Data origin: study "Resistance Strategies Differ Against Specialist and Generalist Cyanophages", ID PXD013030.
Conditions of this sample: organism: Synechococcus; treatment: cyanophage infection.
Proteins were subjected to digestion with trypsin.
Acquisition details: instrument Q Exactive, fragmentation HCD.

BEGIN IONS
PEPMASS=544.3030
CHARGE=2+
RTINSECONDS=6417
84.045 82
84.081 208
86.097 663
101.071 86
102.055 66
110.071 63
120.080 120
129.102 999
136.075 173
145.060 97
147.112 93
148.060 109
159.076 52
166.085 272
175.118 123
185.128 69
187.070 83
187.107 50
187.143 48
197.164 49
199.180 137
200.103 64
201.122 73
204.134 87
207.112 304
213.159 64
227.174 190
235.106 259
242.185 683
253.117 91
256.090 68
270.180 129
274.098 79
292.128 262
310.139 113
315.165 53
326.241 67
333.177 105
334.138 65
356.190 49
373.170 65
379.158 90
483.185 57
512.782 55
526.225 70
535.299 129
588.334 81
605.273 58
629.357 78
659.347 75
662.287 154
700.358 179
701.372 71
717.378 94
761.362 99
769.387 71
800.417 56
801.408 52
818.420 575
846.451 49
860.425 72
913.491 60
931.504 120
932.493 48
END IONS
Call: [+57.0215]-VLTEAAIEGK
How sure: medium, 70%
Fragment assignments:
ion	m/z
y1	147.112
y2	204.134
y3	333.177
y6	588.334
y7	717.378
y8	818.420
y9	931.504
b2	270.180
y2-NH3	187.107
y3-H2O	315.165
y8-H2O	800.417
y9-H2O	913.491
a1	129.102
a2	242.185
precursor-H2O²⁺	535.299
int. EG-CO	159.076
int. AI	185.128
int. EG	187.070
int. TEAA	373.170
imm E-H2O	84.045
imm K-NH3	84.081
imm L/I	86.097
imm E	102.055